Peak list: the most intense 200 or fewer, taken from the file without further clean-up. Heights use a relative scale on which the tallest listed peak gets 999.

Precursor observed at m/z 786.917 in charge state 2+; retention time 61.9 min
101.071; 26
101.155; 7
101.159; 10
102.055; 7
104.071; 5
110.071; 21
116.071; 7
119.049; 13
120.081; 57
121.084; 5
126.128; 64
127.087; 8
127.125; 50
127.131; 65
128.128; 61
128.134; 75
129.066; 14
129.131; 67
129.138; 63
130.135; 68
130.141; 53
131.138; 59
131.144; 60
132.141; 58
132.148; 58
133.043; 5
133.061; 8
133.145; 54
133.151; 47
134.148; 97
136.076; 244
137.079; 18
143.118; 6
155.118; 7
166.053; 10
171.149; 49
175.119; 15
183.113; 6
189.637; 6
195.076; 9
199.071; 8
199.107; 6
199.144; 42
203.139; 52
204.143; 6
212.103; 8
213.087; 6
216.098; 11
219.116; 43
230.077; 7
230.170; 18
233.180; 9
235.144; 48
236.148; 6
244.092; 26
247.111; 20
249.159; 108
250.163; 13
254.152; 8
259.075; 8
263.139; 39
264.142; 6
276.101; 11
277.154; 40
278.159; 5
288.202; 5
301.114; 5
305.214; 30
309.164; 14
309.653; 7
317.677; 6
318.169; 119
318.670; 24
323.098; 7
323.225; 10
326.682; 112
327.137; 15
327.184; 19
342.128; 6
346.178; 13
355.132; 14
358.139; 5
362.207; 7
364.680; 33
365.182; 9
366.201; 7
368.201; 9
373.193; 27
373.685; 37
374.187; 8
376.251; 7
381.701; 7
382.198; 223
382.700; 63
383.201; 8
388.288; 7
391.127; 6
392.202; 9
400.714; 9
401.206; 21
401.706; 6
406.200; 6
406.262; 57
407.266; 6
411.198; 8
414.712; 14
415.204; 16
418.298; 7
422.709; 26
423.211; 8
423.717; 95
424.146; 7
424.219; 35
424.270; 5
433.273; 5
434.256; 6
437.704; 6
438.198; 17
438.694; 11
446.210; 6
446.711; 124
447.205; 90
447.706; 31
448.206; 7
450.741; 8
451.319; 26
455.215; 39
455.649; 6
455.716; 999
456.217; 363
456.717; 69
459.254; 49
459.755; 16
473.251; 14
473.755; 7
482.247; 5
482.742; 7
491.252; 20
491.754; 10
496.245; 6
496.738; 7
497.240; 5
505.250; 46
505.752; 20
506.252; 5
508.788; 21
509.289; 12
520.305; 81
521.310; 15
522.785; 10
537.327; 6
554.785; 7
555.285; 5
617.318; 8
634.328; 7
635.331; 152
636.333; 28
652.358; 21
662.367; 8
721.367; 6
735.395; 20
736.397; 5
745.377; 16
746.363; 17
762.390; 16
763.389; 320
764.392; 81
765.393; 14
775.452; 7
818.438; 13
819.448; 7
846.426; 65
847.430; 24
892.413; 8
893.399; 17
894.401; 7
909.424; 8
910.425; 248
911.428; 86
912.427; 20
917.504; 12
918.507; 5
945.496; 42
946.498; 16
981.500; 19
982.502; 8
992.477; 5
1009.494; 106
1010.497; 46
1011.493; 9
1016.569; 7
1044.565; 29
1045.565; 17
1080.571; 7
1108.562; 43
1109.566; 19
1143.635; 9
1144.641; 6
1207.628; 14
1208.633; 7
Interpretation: (+304.21)-TNDQM(+15.99)VVVYLA
P(correct): 0.99
PTMs: a TMTpro tag on the N-terminus and oxidation on M5; Molecular formula: C63[13C]7H114N14[15N]2O22S; Calculated monoisotopic mass: 1571.8190 Da; Intensity explained: 43%; Bonds covered: 9 of 10; Taxon: Homo sapiens; Observed mass: 1571.819 Da; Order not fixed by the main ion series: L10-A11
Explained peaks:
* 101.071 = immonium Q
* 126.128 = tag reporter
* 127.125 = tag reporter
* 127.131 = tag reporter
* 128.128 = tag reporter
* 128.134 = tag reporter
* 129.131 = tag reporter
* 129.138 = tag reporter
* 130.135 = tag reporter
* 130.141 = tag reporter
* 131.138 = tag reporter
* 131.144 = tag reporter
* 132.141 = tag reporter
* 132.148 = tag reporter
* 133.145 = tag reporter
* 133.151 = tag reporter
* 134.148 = tag reporter
* 136.076 = immonium Y
* 137.079 = immonium Y+i
* 203.139 = y2
* 204.143 = y2+i
* 305.214 = intact tag
* 346.178 = internal-M(+15.99)VV
* 362.207 = internal-VVY
* 366.201 = y3
* 391.127 = internal-DQM(+15.99)
* 406.262 = b1
* 407.266 = b1+i
* 520.305 = b2
* 521.310 = b2+i
* 617.318 = b3-H2O
* 635.331 = b3
* 636.333 = b3+i
* 735.395 = a4
* 736.397 = a4+i
* 745.377 = b4-H2O
* 746.363 = b4-NH3
* 763.389 = b4
* 764.392 = b4+i
* 765.393 = b4+2i
* 846.426 = b5-CH4SO
* 847.430 = b5-CH4SO+i
* 892.413 = b5-H2O
* 893.399 = b5-NH3
* 894.401 = b5-NH3+i
* 910.425 = b5
* 911.428 = b5+i
* 912.427 = b5+2i
* 945.496 = b6-CH4SO
* 946.498 = b6-CH4SO+i
* 981.500 = a6
* 982.502 = a6+i
* 1009.494 = b6
* 1010.497 = b6+i
* 1011.493 = b6+2i
* 1044.565 = b7-CH4SO
* 1045.565 = b7-CH4SO+i
* 1080.571 = a7
* 1108.562 = b7
* 1109.566 = b7+i
* 1143.635 = b8-CH4SO
* 1144.641 = b8-CH4SO+i
* 1207.628 = b8
* 1208.633 = b8+i

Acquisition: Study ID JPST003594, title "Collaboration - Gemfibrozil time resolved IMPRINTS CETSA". Sampled organism(s): Homo sapiens. Sample details: strain: PC3; fraction: 5. Protease: trypsin. The measurements used Q Exactive as the mass spectrometer and HCD for fragmentation.